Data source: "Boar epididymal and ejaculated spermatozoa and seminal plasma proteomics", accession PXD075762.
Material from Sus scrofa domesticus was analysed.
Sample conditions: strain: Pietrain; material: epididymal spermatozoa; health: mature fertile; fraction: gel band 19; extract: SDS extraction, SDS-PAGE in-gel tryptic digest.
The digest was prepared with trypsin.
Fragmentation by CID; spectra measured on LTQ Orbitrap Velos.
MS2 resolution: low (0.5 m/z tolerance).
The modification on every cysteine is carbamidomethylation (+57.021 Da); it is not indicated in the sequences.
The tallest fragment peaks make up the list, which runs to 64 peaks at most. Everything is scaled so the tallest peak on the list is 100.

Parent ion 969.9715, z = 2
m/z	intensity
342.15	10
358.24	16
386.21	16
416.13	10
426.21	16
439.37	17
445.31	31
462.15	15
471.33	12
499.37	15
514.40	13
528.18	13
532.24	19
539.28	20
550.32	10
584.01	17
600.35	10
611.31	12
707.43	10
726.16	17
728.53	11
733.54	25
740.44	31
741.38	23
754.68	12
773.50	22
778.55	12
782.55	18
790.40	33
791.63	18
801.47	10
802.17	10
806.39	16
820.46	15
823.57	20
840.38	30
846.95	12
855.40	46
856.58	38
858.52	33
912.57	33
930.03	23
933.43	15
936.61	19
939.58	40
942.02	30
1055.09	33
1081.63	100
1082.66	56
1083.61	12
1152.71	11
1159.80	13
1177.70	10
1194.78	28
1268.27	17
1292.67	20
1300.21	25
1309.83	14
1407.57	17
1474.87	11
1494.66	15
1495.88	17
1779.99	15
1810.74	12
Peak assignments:
342.15 b3-H2O
358.24 y3
439.37 b4-H2O
445.31 y4
514.40 y5-H2O
532.24 y5
600.35 b5-NH3
740.44 y7
790.40 y14++
840.38 b7-H2O
855.40 y8
858.52 b7
1081.63 y10
1082.66 y10 M+1
1177.70 y11-NH3
1194.78 y11
1407.57 b12
1494.66 b13
Sequences that fit:
1. (pyro)-QFTPCQLLIDHASSPNK: almost certain
Mods: cyclisation to pyroglutamate on the N-terminus; Molecular formula: C85H131N23O27S; Theoretical neutral mass: 1937.9305 Da; Mass error: -1.1 ppm; Matched intensity: 39%; Cleavages seen: 8 of 16; Neutral mass: 1937.928 Da; Stretches of unproven order: Q1-T3, P4-Q6, H11-A12, P15-K17